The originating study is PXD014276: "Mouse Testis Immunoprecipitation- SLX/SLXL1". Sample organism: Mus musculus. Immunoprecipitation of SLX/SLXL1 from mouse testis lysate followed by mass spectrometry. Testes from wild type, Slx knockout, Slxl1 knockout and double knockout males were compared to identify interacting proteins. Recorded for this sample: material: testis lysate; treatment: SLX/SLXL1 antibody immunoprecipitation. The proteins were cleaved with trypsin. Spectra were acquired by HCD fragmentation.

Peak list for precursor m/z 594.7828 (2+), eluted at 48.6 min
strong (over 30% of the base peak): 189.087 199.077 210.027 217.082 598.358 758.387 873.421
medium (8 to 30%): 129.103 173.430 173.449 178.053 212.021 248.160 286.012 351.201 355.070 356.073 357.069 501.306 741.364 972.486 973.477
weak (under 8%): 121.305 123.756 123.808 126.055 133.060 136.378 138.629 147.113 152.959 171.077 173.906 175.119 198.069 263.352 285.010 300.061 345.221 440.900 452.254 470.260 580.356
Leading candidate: SEVDC(+57.02)PPGVTK
ID confidence: 99%
PTMs: carbamidomethylation on C5 | Calculated monoisotopic mass: 1187.5492 Da | Mass error: +1.5 ppm | Explained intensity: 53% | Bond coverage: 7 of 10 | Neutral mass: 1187.551 Da
Marked peaks: y1-H2O 129.103, y1 147.113, a2 189.087, b2 217.082, y2 248.160, internal-PPGV 351.201, internal-PPGVT 452.254, y5 501.306, y6-H2O 580.356, y6 598.358, y7-NH3 741.364, y7 758.387, y8 873.421, y9 972.486